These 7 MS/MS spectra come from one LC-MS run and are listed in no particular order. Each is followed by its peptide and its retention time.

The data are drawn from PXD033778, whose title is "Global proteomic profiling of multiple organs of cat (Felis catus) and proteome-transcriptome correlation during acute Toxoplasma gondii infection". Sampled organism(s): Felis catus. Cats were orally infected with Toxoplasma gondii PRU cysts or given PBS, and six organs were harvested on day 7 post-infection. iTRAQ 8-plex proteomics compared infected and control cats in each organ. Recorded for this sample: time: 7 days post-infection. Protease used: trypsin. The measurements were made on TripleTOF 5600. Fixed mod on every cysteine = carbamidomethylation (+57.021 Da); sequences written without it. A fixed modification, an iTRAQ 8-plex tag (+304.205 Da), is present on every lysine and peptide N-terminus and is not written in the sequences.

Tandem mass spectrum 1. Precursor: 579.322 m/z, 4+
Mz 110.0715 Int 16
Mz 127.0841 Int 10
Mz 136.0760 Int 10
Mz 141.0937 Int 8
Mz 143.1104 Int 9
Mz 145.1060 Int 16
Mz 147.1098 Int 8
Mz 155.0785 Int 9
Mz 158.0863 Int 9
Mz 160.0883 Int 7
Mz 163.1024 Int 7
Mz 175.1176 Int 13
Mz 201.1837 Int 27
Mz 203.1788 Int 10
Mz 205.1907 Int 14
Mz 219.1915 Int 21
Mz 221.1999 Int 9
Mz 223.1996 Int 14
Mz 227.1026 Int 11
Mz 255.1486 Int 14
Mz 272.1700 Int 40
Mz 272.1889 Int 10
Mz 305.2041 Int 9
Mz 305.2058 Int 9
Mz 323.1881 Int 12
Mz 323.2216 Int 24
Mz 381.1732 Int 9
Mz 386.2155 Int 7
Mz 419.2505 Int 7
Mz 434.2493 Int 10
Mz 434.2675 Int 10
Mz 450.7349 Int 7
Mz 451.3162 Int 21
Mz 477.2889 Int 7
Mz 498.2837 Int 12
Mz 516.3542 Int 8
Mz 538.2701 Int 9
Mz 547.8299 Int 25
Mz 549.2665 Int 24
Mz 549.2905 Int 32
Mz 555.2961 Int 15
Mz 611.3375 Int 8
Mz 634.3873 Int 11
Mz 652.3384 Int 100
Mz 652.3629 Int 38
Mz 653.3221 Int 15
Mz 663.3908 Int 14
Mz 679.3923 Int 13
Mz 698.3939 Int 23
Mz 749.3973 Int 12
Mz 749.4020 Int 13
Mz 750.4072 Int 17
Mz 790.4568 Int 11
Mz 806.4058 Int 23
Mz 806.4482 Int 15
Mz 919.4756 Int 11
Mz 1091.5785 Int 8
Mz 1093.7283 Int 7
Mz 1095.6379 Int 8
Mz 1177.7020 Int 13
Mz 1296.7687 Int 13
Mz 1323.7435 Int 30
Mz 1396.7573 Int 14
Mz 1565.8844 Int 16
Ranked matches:
  EDIKTEALGPPGPEPR	99%
Marked peaks:
  175.1176 y1
  255.1486 y2-NH3
  272.1700 y2
  381.1732 internal-PGPE
  434.2493 b1
  538.2701 y5-NH3
  547.8299 b4²⁺
  549.2905 b2
  555.2961 y5
  652.3384 y6
  663.3908 internal-KTE
  698.3939 b7²⁺
  749.3973 y7
  806.4058 y8
  919.4756 y9
  1177.7020 b5-H2O
  1565.8844 b9
Elution time: 27.9 minutes

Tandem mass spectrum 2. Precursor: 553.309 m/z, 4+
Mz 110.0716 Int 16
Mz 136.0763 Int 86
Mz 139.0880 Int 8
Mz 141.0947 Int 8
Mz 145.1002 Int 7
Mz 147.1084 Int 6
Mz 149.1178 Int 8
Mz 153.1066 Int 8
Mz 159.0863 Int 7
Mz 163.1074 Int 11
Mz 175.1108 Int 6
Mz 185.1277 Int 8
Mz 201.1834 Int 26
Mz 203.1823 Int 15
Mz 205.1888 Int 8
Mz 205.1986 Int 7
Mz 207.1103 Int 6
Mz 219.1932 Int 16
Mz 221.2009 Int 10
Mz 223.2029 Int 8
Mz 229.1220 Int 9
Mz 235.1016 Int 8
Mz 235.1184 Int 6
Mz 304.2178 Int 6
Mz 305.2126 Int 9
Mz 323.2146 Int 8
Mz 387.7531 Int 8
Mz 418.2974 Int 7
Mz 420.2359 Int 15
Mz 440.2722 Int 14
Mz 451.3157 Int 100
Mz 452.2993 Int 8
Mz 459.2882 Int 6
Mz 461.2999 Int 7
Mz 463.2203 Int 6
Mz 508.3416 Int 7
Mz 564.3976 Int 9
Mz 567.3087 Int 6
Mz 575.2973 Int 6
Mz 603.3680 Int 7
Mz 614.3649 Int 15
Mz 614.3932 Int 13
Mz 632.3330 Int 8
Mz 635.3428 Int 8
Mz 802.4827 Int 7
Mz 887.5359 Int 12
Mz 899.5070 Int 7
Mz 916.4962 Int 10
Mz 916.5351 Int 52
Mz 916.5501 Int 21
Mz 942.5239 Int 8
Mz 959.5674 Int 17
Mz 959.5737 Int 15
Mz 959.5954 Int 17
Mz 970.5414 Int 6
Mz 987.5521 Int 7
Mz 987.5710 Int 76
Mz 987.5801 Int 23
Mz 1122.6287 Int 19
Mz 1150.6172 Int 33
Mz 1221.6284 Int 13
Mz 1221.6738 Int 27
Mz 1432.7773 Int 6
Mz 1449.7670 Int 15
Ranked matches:
  RMPLNAYALDFYK	99%
Marked peaks:
  136.0763 immonium Y
  185.1277 internal-AL
  305.2126 cleaved tag
  451.3157 y1
  463.2203 internal-YALD
  567.3087 b7-NH3²⁺
  614.3932 y2
  802.4827 b4
  899.5070 b5-NH3
  916.5351 b5
  959.5737 a6
  970.5414 b6-NH3
  987.5710 b6
  1122.6287 a7
  1150.6172 b7
  1221.6738 b8
  1432.7773 b10-NH3
  1449.7670 b10
Elution time: 40.9 minutes

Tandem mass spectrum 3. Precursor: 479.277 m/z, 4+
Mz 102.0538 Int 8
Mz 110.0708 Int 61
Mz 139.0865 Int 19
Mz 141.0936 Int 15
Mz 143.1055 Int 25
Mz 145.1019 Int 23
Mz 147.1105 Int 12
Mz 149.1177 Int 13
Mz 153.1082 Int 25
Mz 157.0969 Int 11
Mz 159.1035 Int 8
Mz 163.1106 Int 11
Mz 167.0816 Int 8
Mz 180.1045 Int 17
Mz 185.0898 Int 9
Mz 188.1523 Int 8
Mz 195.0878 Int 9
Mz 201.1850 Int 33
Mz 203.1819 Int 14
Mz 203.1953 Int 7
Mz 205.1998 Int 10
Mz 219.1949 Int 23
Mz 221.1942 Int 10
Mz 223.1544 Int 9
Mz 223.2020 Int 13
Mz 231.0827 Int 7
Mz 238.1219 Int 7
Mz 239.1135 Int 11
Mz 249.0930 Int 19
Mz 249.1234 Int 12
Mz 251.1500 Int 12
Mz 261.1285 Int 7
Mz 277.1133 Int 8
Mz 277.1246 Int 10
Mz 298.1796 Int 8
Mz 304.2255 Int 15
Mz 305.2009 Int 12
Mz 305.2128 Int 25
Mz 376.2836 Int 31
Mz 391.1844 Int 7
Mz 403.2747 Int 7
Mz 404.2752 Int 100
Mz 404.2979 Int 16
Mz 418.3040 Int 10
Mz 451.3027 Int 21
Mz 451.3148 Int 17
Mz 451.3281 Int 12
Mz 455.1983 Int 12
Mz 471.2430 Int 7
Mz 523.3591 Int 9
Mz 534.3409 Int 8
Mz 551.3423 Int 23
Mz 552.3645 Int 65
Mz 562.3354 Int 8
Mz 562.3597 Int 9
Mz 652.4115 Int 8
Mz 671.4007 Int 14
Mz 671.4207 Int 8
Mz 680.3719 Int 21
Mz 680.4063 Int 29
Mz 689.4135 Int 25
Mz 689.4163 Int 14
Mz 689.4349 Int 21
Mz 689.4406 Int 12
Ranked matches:
  VFELM[Oxidation]TALHTK	99%
Marked peaks:
  102.0538 immonium E
  110.0708 immonium H
  376.2836 a1
  404.2752 b1
  451.3148 y1
  534.3409 y2-H2O
  551.3423 b2
  552.3645 y2
  671.4007 y3-H2O
  689.4163 y3
Elution time: 40.8 minutes

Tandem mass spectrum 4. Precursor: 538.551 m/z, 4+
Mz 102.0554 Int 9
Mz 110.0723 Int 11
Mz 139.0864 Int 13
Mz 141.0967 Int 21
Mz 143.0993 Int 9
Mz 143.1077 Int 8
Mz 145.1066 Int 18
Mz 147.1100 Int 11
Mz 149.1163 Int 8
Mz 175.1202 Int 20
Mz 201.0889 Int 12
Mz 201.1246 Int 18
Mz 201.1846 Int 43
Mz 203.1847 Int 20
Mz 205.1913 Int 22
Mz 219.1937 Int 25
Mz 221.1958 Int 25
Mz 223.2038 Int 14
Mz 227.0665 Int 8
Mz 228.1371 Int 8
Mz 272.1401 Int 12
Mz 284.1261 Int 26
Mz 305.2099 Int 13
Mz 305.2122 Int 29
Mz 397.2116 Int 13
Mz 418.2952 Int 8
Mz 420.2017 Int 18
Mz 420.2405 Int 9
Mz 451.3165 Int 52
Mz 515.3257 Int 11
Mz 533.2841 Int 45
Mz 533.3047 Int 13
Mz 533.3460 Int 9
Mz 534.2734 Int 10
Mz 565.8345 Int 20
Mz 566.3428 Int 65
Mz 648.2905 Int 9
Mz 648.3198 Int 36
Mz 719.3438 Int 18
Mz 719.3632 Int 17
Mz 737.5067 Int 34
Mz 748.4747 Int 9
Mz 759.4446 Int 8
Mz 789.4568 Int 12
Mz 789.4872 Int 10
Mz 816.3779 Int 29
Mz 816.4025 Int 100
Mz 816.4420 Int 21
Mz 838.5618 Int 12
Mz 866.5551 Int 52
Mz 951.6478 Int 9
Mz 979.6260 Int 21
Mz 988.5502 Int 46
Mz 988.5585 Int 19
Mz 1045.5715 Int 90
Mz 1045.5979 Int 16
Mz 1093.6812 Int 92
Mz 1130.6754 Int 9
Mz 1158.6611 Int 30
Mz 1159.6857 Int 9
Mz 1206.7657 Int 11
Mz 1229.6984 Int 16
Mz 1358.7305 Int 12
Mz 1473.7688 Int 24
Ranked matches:
  KELNIEPADLMNR	99%
Marked peaks:
  102.0554 immonium E
  175.1202 y1
  272.1401 y2-NH3
  284.1261 internal-PAD
  305.2122 cleaved tag
  420.2017 y3
  533.2841 y4
  648.3198 y5
  719.3438 y6
  737.5067 b1
  816.4025 y7
  838.5618 a2
  866.5551 b2
  951.6478 a3
  979.6260 b3
  1093.6812 b4
  1206.7657 b5
Elution time: 33.6 minutes

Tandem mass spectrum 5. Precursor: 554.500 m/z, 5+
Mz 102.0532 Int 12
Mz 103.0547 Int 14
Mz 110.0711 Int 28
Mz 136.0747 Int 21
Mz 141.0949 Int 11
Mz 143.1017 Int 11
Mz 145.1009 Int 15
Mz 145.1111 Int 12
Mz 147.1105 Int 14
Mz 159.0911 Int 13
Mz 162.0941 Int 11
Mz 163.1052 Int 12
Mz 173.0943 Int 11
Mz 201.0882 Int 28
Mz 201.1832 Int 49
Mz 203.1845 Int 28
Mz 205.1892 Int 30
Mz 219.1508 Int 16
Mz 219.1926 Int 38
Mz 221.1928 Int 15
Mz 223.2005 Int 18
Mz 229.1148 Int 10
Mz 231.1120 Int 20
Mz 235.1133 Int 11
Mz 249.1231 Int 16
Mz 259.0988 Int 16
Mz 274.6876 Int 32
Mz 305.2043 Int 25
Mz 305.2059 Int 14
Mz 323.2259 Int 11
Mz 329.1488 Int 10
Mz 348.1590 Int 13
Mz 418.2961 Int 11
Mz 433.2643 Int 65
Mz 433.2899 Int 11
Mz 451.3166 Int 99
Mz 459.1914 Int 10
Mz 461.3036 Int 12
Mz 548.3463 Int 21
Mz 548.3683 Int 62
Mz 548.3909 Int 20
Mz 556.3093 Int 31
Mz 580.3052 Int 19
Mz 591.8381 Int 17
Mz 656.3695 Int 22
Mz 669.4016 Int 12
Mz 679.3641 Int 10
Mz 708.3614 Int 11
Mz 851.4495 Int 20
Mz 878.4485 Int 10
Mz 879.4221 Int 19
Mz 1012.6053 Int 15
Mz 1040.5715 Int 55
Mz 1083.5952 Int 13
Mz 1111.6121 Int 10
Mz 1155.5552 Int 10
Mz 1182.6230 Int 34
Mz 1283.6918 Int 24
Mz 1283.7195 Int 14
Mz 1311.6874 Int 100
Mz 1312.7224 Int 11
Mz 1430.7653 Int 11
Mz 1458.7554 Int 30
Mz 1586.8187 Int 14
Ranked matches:
  QPRPQEAAEFQAEFVSTPK	98%
Marked peaks:
  102.0532 immonium E
  274.6876 y2²⁺
  433.2643 b1
  451.3166 y1
  548.3683 y2
  556.3093 b7²⁺
  669.4016 b3-NH3
  1040.5715 b6
  1111.6121 b7
  1283.6918 a9
  1311.6874 b9
  1430.7653 a10
  1458.7554 b10
  1586.8187 b11
Elution time: 33.0 minutes

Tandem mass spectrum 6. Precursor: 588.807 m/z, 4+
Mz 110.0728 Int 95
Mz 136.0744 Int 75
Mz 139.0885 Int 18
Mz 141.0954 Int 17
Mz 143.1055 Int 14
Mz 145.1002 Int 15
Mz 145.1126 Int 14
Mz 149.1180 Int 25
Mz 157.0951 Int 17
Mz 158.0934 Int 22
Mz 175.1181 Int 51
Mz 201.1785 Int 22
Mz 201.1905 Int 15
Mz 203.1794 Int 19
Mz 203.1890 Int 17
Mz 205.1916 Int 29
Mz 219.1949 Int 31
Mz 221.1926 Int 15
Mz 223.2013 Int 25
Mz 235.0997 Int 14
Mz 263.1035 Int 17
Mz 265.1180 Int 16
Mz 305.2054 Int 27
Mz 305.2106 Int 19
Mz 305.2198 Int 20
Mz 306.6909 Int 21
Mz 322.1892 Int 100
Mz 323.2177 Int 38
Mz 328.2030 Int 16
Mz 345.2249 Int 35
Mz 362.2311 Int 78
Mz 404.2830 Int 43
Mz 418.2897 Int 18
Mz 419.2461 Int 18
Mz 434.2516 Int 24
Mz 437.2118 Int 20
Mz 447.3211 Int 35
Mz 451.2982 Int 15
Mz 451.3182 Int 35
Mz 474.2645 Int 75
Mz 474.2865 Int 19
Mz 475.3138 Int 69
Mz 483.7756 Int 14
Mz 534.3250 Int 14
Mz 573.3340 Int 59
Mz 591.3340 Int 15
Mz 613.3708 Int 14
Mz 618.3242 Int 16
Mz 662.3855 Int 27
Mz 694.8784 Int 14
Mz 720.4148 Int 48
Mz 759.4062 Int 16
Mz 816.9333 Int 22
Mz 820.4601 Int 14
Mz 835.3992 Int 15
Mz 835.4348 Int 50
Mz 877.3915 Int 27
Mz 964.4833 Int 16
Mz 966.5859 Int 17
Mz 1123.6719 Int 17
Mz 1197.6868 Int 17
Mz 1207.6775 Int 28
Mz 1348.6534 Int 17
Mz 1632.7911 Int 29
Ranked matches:
  NKDTGTYEDFVEGLR	99%
Marked peaks:
  136.0744 immonium Y
  158.0934 y1-NH3
  175.1181 y1
  305.2106 cleaved tag
  328.2030 y3-NH3
  345.2249 y3
  474.2645 y4
  534.3250 b4²⁺
  573.3340 y5
  694.8784 b7²⁺
  720.4148 y6
  759.4062 b8²⁺
  816.9333 b9²⁺
  835.4348 y7
  964.4833 y8
  966.5859 b3
  1207.6775 b6-H2O
Elution time: 36.3 minutes

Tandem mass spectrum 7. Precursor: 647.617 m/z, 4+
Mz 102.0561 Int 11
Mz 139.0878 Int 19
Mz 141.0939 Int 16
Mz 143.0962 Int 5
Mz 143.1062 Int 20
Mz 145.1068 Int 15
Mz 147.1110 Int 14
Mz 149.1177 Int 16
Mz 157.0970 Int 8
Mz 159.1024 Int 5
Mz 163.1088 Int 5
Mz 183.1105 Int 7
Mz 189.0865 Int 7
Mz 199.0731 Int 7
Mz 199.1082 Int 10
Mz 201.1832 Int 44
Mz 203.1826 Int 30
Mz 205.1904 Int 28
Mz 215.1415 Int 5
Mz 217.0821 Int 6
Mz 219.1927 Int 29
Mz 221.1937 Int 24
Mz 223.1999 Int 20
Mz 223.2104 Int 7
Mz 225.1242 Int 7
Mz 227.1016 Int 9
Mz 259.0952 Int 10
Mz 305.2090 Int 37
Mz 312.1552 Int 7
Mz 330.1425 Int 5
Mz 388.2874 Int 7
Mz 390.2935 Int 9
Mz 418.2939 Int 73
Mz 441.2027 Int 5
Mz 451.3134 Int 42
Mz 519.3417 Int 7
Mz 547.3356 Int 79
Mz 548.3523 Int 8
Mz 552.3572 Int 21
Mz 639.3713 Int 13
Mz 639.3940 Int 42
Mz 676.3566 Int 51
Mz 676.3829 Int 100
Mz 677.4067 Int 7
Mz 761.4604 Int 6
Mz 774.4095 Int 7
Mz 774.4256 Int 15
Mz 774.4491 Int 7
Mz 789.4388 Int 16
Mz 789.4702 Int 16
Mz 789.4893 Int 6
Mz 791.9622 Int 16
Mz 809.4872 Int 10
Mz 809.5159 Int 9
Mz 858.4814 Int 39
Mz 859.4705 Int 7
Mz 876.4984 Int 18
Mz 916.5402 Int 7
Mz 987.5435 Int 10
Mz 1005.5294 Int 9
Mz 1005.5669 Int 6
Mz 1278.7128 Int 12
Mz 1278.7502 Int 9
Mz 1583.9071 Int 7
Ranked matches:
  IEELSEPEKDGISTK	99%
Marked peaks:
  189.0865 internal-ST
  199.1082 internal-EP-CO
  217.0821 internal-SE
  227.1016 internal-EP
  305.2090 cleaved tag
  390.2935 a1
  418.2939 b1
  451.3134 y1
  519.3417 a2
  547.3356 b2
  552.3572 y2
  639.3940 y3
  676.3829 b3
  774.4256 internal-PEKD
  789.4702 b4
  791.9622 y9²⁺
  809.5159 y5
  858.4814 b5-H2O
  876.4984 b5
  987.5435 b6-H2O
  1005.5294 b6
Elution time: 31.7 minutes